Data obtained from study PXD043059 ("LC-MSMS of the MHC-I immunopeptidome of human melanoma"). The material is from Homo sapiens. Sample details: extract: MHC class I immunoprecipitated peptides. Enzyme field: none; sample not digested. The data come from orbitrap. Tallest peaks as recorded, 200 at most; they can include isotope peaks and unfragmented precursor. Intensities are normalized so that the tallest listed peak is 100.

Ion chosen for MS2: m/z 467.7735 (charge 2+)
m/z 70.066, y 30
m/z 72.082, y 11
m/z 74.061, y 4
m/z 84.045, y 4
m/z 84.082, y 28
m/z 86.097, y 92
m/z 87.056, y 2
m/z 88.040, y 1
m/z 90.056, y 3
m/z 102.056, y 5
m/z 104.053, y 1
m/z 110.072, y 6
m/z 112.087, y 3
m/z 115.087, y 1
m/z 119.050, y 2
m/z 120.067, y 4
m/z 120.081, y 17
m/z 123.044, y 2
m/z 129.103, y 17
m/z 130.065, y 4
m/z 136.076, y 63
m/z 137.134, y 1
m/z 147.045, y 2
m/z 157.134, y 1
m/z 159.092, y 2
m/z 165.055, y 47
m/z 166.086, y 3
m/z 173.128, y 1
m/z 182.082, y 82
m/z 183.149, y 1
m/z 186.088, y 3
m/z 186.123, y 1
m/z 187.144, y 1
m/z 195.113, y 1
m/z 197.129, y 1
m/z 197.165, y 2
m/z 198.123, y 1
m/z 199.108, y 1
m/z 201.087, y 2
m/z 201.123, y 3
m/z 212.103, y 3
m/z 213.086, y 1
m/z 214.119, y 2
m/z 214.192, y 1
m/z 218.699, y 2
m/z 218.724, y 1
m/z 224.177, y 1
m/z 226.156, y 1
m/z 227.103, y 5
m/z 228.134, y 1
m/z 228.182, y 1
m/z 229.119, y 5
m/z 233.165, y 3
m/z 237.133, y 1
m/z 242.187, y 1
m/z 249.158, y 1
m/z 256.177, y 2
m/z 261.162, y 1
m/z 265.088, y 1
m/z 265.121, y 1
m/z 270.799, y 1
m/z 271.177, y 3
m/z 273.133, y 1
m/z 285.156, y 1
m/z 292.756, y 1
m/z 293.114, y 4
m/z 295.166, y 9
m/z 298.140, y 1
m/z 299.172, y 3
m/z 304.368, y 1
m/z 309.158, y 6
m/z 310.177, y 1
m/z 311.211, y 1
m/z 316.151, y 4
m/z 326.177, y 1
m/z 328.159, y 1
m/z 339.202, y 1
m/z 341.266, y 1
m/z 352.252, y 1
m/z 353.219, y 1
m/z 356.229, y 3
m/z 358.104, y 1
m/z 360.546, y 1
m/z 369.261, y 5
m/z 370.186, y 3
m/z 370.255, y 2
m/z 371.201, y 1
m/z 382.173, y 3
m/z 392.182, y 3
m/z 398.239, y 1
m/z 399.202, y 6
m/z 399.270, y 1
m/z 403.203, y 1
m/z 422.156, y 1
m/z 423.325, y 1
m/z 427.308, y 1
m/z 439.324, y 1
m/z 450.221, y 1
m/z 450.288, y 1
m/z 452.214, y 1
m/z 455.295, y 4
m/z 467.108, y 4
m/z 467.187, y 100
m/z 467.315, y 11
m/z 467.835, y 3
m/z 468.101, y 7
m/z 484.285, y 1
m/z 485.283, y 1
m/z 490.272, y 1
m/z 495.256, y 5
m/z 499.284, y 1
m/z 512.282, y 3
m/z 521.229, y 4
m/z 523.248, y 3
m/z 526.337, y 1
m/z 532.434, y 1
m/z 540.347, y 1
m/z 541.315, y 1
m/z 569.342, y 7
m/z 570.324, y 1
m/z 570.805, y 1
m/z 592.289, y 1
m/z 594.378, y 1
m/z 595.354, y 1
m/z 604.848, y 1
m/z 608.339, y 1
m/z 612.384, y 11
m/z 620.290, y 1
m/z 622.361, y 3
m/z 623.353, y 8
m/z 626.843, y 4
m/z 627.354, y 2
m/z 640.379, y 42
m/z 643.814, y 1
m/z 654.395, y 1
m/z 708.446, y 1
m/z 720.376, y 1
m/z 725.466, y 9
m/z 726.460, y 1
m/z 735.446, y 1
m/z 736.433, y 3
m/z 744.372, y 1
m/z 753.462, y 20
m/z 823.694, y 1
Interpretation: KLNVGGALY
Confidence: confident, 99%
Not ruled out: none
Precursor error: +4.4 ppm; Bond coverage: 6 of 8; Protein's organism: Homo sapiens; Neutral mass: 933.532 Da; Residues whose order the peaks leave open: K1-L2
Peak assignments: 182.082 [y1], 295.166 [y2], 242.187 [b2], 356.229 [b3], 455.295 [b4], 569.342 [b6], 640.379 [b7], 753.462 [b8], 224.177 [b2-H2O], 339.202 [b3-NH3], 623.353 [b7-NH3], 735.446 [b8-H2O], 736.433 [b8-NH3], 214.192 [a2], 612.384 [a7], 725.466 [a8], 186.088 [int(GGA)], 186.123 [int(NV-CO)], 214.119 [int(NV)], 228.134 [int(LN)], 285.156 [int(VGGA)], 299.172 [int(GGAL)], 72.082 [imm(V)], 84.082 [imm(K-NH3)], 86.097 [imm(L/I)], 87.056 [imm(N)], 136.076 [imm(Y)]